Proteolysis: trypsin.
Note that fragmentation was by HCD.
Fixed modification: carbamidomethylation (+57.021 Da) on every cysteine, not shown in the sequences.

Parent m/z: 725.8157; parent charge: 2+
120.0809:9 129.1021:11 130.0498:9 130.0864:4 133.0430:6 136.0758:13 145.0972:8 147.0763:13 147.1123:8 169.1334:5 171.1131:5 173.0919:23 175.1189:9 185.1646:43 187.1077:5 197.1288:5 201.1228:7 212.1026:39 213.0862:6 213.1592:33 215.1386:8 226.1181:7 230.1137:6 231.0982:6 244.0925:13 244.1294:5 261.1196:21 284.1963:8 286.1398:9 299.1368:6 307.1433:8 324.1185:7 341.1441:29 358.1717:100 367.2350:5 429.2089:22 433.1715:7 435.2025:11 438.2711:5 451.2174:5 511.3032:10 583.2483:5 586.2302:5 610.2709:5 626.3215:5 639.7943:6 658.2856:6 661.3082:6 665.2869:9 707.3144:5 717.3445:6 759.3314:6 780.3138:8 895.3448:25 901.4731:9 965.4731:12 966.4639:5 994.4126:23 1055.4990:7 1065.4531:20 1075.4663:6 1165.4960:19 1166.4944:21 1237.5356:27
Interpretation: GDLM(+15.99)GCSITAAPNQ, high, 85%
Modifications: oxidation on M4
Mass error: -4.1 ppm
Bonds covered: 6 of 13
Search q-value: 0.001
Protein: Calpain-9 (Capn9, A0A2B4RM86)
Residues: 224-237
Species: Stylophora pistillata
Precursor neutral mass: 1449.617 Da
Specificity: one end was not made by the enzyme
Matched peaks: 130.0498 y1-NH3, 133.0430 imm C(cam), 147.0763 y1, 226.1181 internal TAA-H2O, 244.0925 y2-NH3, 244.1294 internal TAA, 261.1196 y2, 286.1398 b3, 341.1441 y3-NH3, 358.1717 y3, 429.2089 y4, 433.1715 b4, 586.2302 b6-CH4SO, 1165.4960 y11, 1166.4944 y11+i